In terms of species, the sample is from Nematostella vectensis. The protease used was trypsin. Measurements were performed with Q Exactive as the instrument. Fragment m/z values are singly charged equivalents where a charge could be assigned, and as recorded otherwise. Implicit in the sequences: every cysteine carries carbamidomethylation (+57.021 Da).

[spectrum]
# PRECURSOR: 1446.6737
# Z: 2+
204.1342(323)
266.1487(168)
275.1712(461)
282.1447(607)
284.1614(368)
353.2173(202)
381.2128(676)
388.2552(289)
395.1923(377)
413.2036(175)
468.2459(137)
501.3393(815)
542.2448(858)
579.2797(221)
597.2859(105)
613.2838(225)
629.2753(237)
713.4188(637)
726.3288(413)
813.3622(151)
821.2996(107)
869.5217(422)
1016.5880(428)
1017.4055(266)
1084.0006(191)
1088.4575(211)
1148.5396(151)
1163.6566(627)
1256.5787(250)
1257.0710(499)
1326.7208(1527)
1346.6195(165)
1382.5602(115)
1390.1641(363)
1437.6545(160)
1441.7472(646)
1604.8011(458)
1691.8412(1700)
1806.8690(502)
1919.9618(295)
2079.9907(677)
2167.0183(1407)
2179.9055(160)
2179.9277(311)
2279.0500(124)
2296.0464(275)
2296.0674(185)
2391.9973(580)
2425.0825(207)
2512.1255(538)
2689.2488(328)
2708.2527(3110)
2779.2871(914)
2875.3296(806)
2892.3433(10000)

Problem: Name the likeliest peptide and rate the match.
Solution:
* (ac)-AAPVSEESCLDSYDYFFRPDLLAGK [99%]

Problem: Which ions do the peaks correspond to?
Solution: y2 at 204.1342; y3 at 275.1712; y4 at 388.2552; y5 at 501.3393; y7 at 713.4188; y8 at 869.5217; y9 at 1016.5880; y10 at 1163.6566; y11 at 1326.7208; y12 at 1441.7472; y13 at 1604.8011; y14 at 1691.8412; y15 at 1806.8690; y16 at 1919.9618; y17 at 2079.9907; y18 at 2167.0183; y19 at 2296.0674; y19++ at 1148.5396; y20 at 2425.0825; y21 at 2512.1255; y21++ at 1256.5787; y23 at 2708.2527; y24 at 2779.2871; b3 at 282.1447; b4 at 381.2128; b5 at 468.2459; b6 at 597.2859; b7 at 726.3288; b8 at 813.3622; b18 at 2179.9277; b20 at 2391.9973; y19-NH3 at 2279.0500; b6-H2O at 579.2797; a4 at 353.2173; parent-H2O++ at 1437.6545; parent at 2892.3433; PVS-H2O internal at 266.1487; PVS internal at 284.1614; PVSE internal at 413.2036; PVSEE internal at 542.2448; PVSEES internal at 629.2753; y21++ isotope at 1257.0710

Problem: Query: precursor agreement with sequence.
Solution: Expected m/z 1446.6735; deviation +0.2 ppm.

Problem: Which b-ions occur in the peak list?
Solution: b3, b4, b5, b6, b7, b8, b18 and b20.

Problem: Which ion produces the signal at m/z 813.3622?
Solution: m/z 813.3622 is identified as b8, representing the first 8 residues (AAPVSEES), charge 1+.

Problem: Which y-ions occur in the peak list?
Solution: y2, y3, y4, y5, y7, y8, y9, y10, y11, y12, y13, y14, y15, y16, y17, y18, y19, y20, y21, y23 and y24.